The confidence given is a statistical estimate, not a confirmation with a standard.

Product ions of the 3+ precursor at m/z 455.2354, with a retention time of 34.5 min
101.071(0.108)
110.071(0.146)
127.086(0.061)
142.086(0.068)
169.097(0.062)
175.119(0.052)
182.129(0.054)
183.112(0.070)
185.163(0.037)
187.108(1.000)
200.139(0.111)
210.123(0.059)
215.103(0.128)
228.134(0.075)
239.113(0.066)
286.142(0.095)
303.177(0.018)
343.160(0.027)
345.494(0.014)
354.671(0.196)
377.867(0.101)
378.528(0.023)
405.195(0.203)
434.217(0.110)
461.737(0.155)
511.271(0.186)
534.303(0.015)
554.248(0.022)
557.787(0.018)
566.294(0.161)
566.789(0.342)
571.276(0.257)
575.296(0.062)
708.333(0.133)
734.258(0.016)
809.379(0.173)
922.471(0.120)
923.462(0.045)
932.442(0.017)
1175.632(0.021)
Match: DVQVITHHMQR - 99%
PTMs: none | Calculated monoisotopic mass: 1362.6827 Da | Share of listed intensity explained: 85% | Backbone bonds with an ion: 9 of 10 | Protein's organism: Homo sapiens | Precursor neutral mass: 1362.684 Da | Residues the ladder does not order: D1-V2
Interpreted peaks: imm(Q) = 101.07; imm(H) = 110.07; y_1+ = 175.12; a_2+ = 187.11; int VQ-CO = 200.14; b_2+ = 215.10; int VQ = 228.13; int TH = 239.11; y_4++ = 286.14; y_2+ = 303.18; b_3+ = 343.16; y_5++ = 354.67; y_6++ = 405.20; y_3+ = 434.22; y_7++ = 461.74; y_8++ = 511.27; y_4-NH3+ = 554.25; y_9-H2O++ = 566.29; y_9-NH3++ = 566.79; y_4+ = 571.28; y_9++ = 575.30; y_5+ = 708.33; y_6+ = 809.38; y_7+ = 922.47

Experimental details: Taxon: Homo sapiens. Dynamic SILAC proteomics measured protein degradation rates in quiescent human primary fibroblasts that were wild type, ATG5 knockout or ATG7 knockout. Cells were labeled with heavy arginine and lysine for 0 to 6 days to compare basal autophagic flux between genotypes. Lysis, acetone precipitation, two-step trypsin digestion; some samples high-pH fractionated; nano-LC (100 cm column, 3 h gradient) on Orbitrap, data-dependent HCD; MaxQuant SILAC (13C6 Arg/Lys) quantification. Experimental condition: strain: HCA2-hTert; material: primary fibroblasts; genotype: wild type; treatment: heavy SILAC labeling (13C6 Arg, 13C6 Lys); time: 4 days of labeling; medium: SILAC MEM with 15% dialyzed FBS; setting: confluent quiescent culture; fraction: 4. MS2 fragmentation method: HCD.